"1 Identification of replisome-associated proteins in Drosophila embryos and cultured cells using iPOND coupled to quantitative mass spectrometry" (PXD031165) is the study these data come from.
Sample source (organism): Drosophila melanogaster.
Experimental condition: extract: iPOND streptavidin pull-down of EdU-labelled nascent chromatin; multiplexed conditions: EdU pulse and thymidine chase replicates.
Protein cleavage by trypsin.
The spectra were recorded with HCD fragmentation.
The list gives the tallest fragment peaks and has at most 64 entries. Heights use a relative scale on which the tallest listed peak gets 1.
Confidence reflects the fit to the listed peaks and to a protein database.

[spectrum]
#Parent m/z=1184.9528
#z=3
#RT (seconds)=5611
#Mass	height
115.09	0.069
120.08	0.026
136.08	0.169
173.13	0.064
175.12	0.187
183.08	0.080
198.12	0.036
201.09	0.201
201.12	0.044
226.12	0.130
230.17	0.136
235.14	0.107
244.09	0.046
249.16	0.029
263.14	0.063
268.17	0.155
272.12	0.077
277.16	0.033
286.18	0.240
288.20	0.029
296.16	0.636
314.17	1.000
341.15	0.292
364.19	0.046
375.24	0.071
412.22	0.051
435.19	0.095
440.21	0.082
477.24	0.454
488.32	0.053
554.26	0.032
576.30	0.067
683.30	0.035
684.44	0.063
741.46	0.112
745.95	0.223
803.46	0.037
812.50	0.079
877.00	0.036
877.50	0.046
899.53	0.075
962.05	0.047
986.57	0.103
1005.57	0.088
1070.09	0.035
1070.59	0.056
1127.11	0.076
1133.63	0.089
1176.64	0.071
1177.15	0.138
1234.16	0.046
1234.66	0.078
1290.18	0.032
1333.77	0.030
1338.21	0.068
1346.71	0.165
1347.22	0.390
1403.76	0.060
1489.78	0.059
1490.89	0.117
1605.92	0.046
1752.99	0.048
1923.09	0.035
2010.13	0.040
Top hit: [+42.0106]-ASLYVGDLPQDVNESGLFDK[+229.1629]FSSAGPVLSIR [firm, 99%]
Chemical formula: C157[13C]4H251N38[15N]O51
Calculated mass: 3551.8351 Da
Precursor error: +0.4 ppm
Matched intensity: 94%
Cleavages seen: 24 of 30
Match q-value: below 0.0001
Observed mass: 3551.837 Da
Stretches of unproven order: A1-S2, G6-L8, P9-Q10, G16-L17, P26-V27
Peak identities: 175.12 y1 +R, 288.20 y2 +I, 375.24 y3 +S, 488.32 y4 +L, 684.44 y6 +PV, 741.46 y7 +G, 812.50 y8 +A, 899.53 y9 +S, 986.57 y10 +S, 1133.63 y11 +F, 1490.89 y12 +K[+229.1629], 745.95 y12++, 1605.92 y13 +D, 803.46 y13++, 1752.99 y14 +F, 877.00 y14++, 1923.09 y16 +GL, 962.05 y16++, 2010.13 y17 +S, 1005.57 y17++, 1070.09 y18++ +E, 1127.11 y19++ +N, 1176.64 y20++ +V, 1234.16 y21++ +D, 1346.71 y23++ +PQ, 201.09 b2 +[+42.0106]-AS, 314.17 b3 +L, 477.24 b4 +Y, 576.30 b5 +V, 1338.21 y23-NH3++, 183.08 b2-H2O, 296.16 b3-H2O, 286.18 a3, 173.13 int SL-CO, 198.12 int PQ-CO, 201.12 int SL, 226.12 int PQ, 235.14 int YV-CO, 244.09 int QD, 249.16 int LY-CO, 263.14 int YV, 272.12 int VGD, 277.16 int LY, 341.15 int PQD, 364.19 int SLY, 435.19 int YVGD, 440.21 int PQDV, 554.26 int PQDVN, 683.30 int PQDVNE, 120.08 F immonium, 136.08 Y immonium, 230.17 intact tag, 877.50 y14++ M+1, 1070.59 y18++ M+1, 1177.15 y20++ M+1, 1234.66 y21++ M+1, 1347.22 y23++ M+1